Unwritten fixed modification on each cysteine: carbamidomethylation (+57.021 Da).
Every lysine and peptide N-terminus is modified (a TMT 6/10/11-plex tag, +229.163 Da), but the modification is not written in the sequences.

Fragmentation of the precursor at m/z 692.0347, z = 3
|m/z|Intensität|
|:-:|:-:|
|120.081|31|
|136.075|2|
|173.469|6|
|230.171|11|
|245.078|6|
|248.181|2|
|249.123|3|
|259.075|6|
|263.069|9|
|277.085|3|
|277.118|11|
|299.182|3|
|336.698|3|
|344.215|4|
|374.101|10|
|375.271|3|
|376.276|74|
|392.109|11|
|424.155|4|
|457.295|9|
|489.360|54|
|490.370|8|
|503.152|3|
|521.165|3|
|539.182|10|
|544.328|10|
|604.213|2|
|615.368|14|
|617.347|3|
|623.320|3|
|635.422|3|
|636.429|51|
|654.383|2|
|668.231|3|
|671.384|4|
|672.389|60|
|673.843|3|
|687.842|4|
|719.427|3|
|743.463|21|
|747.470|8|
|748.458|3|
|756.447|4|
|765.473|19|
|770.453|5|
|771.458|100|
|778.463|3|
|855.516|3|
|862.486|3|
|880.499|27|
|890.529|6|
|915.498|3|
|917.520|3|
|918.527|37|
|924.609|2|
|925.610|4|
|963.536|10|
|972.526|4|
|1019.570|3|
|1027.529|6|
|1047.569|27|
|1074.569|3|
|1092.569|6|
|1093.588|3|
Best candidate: NLSAGVFEM[Oxidation]DEFIK, 0.99
Modifications: oxidation on M9
Formula: C88[13C]8H150N18[15N]2O28S
Monoisotopic mass: 2073.0858 Da
Precursor error: -1.7 ppm
Share of listed intensity explained: 82%
Backbone bonds with an ion: 13 of 13
From protein: Intraflagellar transport protein 74 (IFT74, Q6RCE1)
Protein positions: 597-610
Precursor neutral mass: 2073.082 Da
Fragment assignments: y_1 = 376.276, y_2 = 489.360, y_3 = 636.429, y_4 = 765.473, y_5 = 880.499, y_6 = 1027.529, b_1 = 344.215, b_2 = 457.295, b_3 = 544.328, b_4 = 615.368, b_5 = 672.389, b_6 = 771.458, b_7 = 918.527, b_8 = 1047.569, y_5-H2O = 862.486, y_6-CH4SO = 963.536, b_5-H2O = 654.383, a_6 = 743.463, a_7 = 890.529, a_8 = 1019.570, int. DE = 245.078, int. FE-CO = 249.123, int. EM[Oxidation]-H2O = 259.075, int. M[Oxidation]D = 263.069, int. EM[Oxidation] = 277.085, int. FE = 277.118, int. FEM[Oxidation] = 424.155, int. FEM[Oxidation]D = 539.182, imm F = 120.081, cleaved tag = 230.171

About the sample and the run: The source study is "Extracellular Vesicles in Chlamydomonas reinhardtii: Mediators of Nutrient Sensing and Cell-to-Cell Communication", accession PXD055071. Biological source: Chlamydomonas reinhardtii. The study examines extracellular vesicles released by the green microalga Chlamydomonas reinhardtii at different growth stages and under nitrogen depletion. EV proteomes were compared across logarithmic growth, nitrogen depletion and plateau (stationary) stage cultures, each in triplicate. Experimental condition: material: extracellular vesicles from culture medium. Digest: trypsin. Peptides were fragmented with HCD and the spectra were recorded on Orbitrap Fusion.